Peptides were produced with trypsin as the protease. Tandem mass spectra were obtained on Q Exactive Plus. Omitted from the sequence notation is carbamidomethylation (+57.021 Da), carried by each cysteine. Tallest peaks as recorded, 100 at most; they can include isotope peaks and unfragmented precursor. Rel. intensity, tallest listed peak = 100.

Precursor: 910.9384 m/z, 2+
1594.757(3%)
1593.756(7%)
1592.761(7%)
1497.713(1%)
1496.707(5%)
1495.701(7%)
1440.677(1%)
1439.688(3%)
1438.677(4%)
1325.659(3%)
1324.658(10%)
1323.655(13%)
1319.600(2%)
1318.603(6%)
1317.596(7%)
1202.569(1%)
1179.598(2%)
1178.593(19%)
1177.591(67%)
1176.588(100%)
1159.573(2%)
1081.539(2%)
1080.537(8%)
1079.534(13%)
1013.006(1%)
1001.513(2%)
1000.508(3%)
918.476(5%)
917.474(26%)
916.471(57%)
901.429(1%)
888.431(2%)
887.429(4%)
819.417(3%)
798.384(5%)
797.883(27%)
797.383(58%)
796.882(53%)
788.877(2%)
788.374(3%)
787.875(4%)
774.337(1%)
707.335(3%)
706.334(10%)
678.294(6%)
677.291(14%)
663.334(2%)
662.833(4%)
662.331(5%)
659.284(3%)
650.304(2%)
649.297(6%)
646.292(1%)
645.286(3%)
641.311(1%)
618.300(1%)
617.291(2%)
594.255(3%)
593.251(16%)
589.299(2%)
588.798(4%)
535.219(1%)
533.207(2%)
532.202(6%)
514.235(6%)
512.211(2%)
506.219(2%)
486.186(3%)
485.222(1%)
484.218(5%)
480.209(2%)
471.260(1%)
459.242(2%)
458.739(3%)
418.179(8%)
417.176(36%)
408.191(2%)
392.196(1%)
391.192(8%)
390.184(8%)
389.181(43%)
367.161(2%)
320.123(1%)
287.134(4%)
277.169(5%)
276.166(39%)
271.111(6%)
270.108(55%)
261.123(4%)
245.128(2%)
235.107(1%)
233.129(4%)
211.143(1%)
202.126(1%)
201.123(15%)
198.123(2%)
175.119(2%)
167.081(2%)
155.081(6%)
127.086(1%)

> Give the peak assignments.
175.12 = y1 +R, 276.17 = y2 +T, 391.19 = y3 +D, 506.22 = y4 +D, 593.25 = y5 +S, 706.33 = y6 +I, 819.42 = y7 +I, 916.47 = y8 +P, 458.74 = y8^2+, 1079.53 = y9 +Y, 1176.59 = y10 +P, 588.80 = y10^2+, 1323.66 = y11 +F, 662.33 = y11^2+, 1438.68 = y12 +D, 1495.70 = y13 +G, 1592.76 = y14 +P, 796.88 = y14^2+, 645.29 = b6, 787.88 = y14-H2O^2+, 480.21 = b5-H2O, 201.12 = a2, 617.29 = a6, 127.09 = internal-PG-CO, 155.08 = internal-PG, 211.14 = internal-IP, 233.13 = internal-PY-CO, 245.13 = internal-FP, 261.12 = internal-PY, 270.11 = internal-PGD, 320.12 = internal-GDF, 408.19 = internal-FPY, 417.18 = internal-PGDF, 471.26 = internal-PYPI, 641.31 = internal-PIISDD, 677.29 = internal-PGDFPY, 202.13 = a2 isotope, 271.11 = internal-PGD isotope, 277.17 = y2 isotope, 392.20 = y3 isotope, 418.18 = internal-PGDF isotope, 459.24 = y8^2+ isotope, 589.30 = y10^2+ isotope, 594.26 = y5 isotope, 646.29 = b6 isotope, 662.83 = y11^2+ isotope, 663.33 = y11^2+ 2nd isotope, 678.29 = internal-PGDFPY isotope, 707.34 = y6 isotope, 788.37 = y14-H2O^2+ isotope, 788.88 = y14-H2O^2+ 2nd isotope, 797.38 = y14^2+ isotope, 797.88 = y14^2+ 2nd isotope, 798.38 = y14^2+ 3rd isotope, 917.47 = y8 isotope, 918.48 = y8 2nd isotope, 1080.54 = y9 isotope, 1081.54 = y9 2nd isotope, 1177.59 = y10 isotope, 1178.59 = y10 2nd isotope, 1179.60 = y10 3rd isotope, 1324.66 = y11 isotope, 1325.66 = y11 2nd isotope, 1439.69 = y12 isotope, 1496.71 = y13 isotope, 1497.71 = y13 2nd isotope, 1593.76 = y14 isotope, 1594.76 = y14 2nd isotope

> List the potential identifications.
DIPGDFPYPIISDDTR (very strong, 99%)